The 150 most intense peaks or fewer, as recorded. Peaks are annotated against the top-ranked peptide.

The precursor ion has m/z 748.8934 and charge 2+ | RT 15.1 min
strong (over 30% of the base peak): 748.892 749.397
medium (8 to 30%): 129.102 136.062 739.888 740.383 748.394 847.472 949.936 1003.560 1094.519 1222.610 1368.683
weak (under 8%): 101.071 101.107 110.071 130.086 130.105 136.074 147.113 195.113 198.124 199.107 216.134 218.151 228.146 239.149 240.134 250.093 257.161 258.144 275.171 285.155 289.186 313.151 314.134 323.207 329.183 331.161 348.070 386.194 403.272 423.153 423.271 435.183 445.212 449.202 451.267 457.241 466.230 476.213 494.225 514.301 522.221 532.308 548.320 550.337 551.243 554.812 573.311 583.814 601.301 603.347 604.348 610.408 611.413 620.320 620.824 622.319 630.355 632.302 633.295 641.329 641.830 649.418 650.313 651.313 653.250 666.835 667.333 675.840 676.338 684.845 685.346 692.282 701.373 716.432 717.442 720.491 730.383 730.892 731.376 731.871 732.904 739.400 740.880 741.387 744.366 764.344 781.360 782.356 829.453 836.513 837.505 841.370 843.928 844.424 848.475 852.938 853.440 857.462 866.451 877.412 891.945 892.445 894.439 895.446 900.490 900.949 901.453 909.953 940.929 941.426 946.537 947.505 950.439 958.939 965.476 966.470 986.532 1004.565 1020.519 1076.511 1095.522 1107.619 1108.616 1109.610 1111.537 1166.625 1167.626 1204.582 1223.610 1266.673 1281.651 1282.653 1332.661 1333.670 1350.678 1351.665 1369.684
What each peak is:
147.113: y1
275.171: y2
532.308: y4
603.347: y5
716.432: y6
847.472: y7
946.537: y8
1003.560: y9
1166.625: y10
583.814: y10^2
1281.651: y11
641.329: y11^2
1368.683: y12
684.845: y12^2
216.134: b2
331.161: b3
494.225: b4
551.243: b5
650.313: b6
781.360: b7
894.439: b8
965.476: b9
1094.519: b10
1222.610: b11
1350.678: b12
675.840: b12^2
129.102: y1-H2O
130.086: y1-NH3
257.161: y2-H2O
258.144: y2-NH3
514.301: y4-H2O
829.453: y7-H2O
986.532: y9-NH3
1351.665: y12-NH3
198.124: b2-H2O
199.107: b2-NH3
313.151: b3-H2O
314.134: b3-NH3
476.213: b4-H2O
632.302: b6-H2O
877.412: b8-NH3
1076.511: b10-H2O
1332.661: b12-H2O
666.835: b12-H2O^2
101.107: a1
466.230: a4
622.319: a6
739.888: prec-H2O^2
740.383: prec-NH3^2
748.892: prec^2
329.183: internal AEK
423.153: internal SDYG
445.212: internal MLAE
457.241: internal AEKQ
101.071: Q immonium
136.074: Y immonium
130.105: y1-H2O iso1
604.348: y5 iso1
641.830: y11^2 iso1
651.313: b6 iso1
667.333: b12-H2O^2 iso1
676.338: b12^2 iso1
685.346: y12^2 iso1
717.442: y6 iso1
740.880: prec-NH3^2 iso1
741.387: prec-NH3^2 iso2
749.397: prec^2 iso1
848.475: y7 iso1
895.446: b8 iso1
966.470: b9 iso1
1004.565: y9 iso1
1095.522: b10 iso1
1167.626: y10 iso1
1223.610: b11 iso1
1282.653: y11 iso1
1333.670: b12-H2O iso1
1369.684: y12 iso1
Proposed peptides:
1) KSDYGVMLAEKQK (prob. 0.99)
Modified residues: none | Theoretical neutral mass: 1495.7705 Da | Error: +1.2 ppm | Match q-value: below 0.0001 | From protein: Small ribosomal subunit protein uS4 (rpsD, B2UNG3) | Protein positions: 45-57 | Organism: Akkermansia muciniphila | Neutral mass: 1495.772 Da | Order not shown by the fragments: none

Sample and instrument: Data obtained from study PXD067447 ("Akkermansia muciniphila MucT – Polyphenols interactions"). The sample under study is from Akkermansia muciniphila ATCC BAA-835. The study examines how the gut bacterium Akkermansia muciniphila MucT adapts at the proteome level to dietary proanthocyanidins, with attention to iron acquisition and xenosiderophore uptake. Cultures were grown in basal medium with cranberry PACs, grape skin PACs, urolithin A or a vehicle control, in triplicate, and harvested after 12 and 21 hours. Sample conditions: strain: MucT (ATCC BAA-835); material: cells; medium: basal medium; treatment: vehicle control; time: 12 h. Cleavage enzyme: trypsin. Measured on Orbitrap Exploris 480 (HCD).